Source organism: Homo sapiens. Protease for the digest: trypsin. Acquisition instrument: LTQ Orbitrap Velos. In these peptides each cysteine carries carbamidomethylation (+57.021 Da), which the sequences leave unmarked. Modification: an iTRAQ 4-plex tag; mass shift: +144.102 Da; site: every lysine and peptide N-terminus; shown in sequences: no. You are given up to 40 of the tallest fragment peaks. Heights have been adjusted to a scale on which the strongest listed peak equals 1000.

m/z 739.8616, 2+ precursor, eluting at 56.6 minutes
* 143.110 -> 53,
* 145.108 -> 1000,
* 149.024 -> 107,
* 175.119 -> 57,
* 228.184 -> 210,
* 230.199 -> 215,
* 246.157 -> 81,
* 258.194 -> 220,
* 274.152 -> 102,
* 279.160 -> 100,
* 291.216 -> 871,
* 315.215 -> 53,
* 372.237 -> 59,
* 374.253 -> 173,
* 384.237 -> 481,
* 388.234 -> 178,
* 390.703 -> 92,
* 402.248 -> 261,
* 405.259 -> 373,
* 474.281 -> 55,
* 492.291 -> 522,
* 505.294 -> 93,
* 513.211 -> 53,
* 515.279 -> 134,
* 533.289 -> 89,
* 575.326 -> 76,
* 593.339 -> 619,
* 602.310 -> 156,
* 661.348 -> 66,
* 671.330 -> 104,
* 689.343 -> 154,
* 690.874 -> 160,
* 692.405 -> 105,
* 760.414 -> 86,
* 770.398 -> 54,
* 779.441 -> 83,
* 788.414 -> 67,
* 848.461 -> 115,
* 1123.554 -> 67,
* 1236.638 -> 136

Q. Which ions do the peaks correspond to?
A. 291.216 y1 | 405.259 y2 | 492.291 y3 | 593.339 y4 | 692.405 y5 | 779.441 y6 | 258.194 b1 | 315.215 b2 | 402.248 b3 | 533.289 b4 | 388.234 y2-17 | 474.281 y3-18 | 575.326 y4-18 | 848.461 y7-98 | 1123.554 y10-98 | 384.237 b3-18 | 515.279 b4-18 | 602.310 b5-98 | 689.343 b6-98 | 788.414 b7-98 | 230.199 a1 | 374.253 a3 | 505.294 a4 | 690.874 prec-98^2 | 145.108 cleaved tag

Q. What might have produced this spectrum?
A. IGSMS(ph)SVTSNK
How sure: 0.90

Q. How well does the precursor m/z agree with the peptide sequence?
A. Error -0.3 ppm vs. calculated m/z 739.8618.